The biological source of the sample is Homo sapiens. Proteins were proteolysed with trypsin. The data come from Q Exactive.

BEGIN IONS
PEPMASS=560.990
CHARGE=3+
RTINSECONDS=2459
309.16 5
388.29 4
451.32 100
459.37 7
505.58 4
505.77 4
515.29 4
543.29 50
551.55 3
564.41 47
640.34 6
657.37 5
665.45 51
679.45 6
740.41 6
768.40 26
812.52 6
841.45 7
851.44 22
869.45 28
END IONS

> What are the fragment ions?
  451.32 y1
  564.41 y2
  665.45 y3
  812.52 y4
  543.29 b5
  640.34 b6
  768.40 b7
  869.45 b8
  851.44 b8-H2O
  515.29 a5
  841.45 a8

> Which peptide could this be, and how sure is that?
- LRSGEPQTFTLK[TMTpro] [confident, 99%]

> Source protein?
Integrin beta-1 (ITGB1, P05556), residues 123 to 134.

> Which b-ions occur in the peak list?
b5, b6, b7 and b8.

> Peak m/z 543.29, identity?
What appears at m/z 543.29 is b5, namely the first 5 residues (LRSGE), charge 1+.